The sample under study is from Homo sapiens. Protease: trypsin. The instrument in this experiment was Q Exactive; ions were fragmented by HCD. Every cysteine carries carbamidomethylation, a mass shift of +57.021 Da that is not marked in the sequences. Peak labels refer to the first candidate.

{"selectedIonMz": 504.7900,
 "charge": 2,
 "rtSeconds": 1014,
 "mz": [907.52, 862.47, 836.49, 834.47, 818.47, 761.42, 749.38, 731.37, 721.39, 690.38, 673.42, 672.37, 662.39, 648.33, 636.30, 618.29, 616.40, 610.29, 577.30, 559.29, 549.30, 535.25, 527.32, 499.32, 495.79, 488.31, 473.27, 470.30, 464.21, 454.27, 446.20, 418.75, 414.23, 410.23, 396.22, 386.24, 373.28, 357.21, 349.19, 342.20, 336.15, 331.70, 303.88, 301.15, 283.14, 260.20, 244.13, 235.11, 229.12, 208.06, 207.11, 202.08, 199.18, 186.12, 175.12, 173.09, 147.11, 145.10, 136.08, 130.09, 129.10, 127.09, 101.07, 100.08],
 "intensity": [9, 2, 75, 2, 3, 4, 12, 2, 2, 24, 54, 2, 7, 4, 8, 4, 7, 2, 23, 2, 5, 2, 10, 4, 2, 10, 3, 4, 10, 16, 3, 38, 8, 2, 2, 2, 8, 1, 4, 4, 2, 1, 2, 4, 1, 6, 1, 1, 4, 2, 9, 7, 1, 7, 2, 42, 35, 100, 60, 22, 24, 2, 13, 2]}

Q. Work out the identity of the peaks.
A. y(1) = 147.11; y(2) = 260.20; y(3) = 373.28; y(4) = 488.31; y(5) = 616.40; y(6) = 673.42; y(7) = 836.49; y(7)++ = 418.75; y(8) = 907.52; y(8)++ = 454.27; b(2) = 173.09; b(3) = 336.15; b(6) = 636.30; b(7) = 749.38; b(8) = 862.47; y(1)-H2O = 129.10; y(1)-NH3 = 130.09; y(4)-H2O = 470.30; y(7)-H2O = 818.47; y(7)-NH3++ = 410.23; b(6)-H2O = 618.29; b(7)-H2O = 731.37; a(2) = 145.10; a(7) = 721.39; a(8) = 834.47; prec-H2O++ = 495.79; int. GK = 186.12; int. AY-CO = 207.11; int. DL = 229.12; int. AY = 235.11; int. KD = 244.13; int. GKD = 301.15; int. DLI = 342.20; int. YGK = 349.19; int. KDL = 357.21; int. GKDL = 414.23; int. YGKD = 464.21; immonium Y = 136.08

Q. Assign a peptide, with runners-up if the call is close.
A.
- TAYGKDLIK (confident)

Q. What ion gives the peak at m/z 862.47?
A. Identity of m/z 862.47: b(8) - the first 8 residues (TAYGKDLI), charge 1+.